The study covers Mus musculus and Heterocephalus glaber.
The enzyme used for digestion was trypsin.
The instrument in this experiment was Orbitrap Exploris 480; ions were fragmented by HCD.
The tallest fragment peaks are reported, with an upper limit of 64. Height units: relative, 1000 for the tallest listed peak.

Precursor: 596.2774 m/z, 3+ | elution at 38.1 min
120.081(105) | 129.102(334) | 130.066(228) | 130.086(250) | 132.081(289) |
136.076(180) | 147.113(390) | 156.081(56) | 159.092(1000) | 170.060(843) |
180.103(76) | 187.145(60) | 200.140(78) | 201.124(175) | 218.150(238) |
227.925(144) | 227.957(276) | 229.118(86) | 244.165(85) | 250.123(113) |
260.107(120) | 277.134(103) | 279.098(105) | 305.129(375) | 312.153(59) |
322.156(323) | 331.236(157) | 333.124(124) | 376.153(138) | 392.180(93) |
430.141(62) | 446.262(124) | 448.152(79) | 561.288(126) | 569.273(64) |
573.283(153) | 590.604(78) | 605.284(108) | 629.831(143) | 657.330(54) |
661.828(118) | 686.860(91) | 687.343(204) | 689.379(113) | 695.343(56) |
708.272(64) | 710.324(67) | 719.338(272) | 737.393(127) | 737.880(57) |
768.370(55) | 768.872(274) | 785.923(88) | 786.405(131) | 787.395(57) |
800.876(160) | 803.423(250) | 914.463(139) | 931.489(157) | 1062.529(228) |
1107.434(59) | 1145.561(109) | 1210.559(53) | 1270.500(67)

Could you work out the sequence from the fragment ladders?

Given a precursor m/z of 596.2774 and a charge of 3+, the neutral mass equals 1785.810 Da.

With water plus a proton (19.018) as the starting point, the y ladder from the C-terminus reads:
y1 147.113: +128.095 = K
y2 218.150: +71.037 = A
y3 331.236: +113.086 = L/I
y4 446.262: +115.026 = D
y5 561.288: +115.026 = D
y6 689.379: +128.091 = K
y7 803.423: +114.044 = N
y8 931.489: +128.066 = Q
y9 1062.529: +131.040 = M
What remains between the final y ion and the whole peptide (MH+)? 724.29 = a gap of unknown composition

From these steps alone: [724.29 Da]MQNKDDLAK. Mass does not tell L from I, so L stands for either.

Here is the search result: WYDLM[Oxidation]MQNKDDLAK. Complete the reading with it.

724.29: WYDLM[Oxidation], 724.289 by calculation
Its calculated mass is 1785.807 Da, and the precursor gives 1785.810.

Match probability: 0.99
Ions assigned: 159.092 imm(W) | 147.113 y1 | 129.102 y1-H2O | 322.156 a2 | 768.872 y13-CH4SO++ | 719.338 y12++ | 803.423 y7 | 130.086 y1-NH3 | 218.150 y2 | 1062.529 y9 | 687.343 y12-CH4SO++ | 136.076 imm(Y) | 201.124 y2-NH3 | 800.876 y13++ | 931.489 y8 | 331.236 y3 | 573.283 y10-CH4SO++ | 629.831 y11-CH4SO++ | 914.463 y8-NH3 | 376.153 int(DLM[Oxidation]) | 786.405 y7-NH3 | 561.288 y5 | 446.262 y4 | 260.107 int(MQ) | 661.828 y11++ | 689.379 y6 | 1145.561 y10-CH4SO | 605.284 y10++ | 279.098 int(YD) | 392.180 int(YDL) | 229.118 int(DL) | 200.140 y2-H2O | 590.604 precursor-NH3+++ | 710.324 y12-H2O++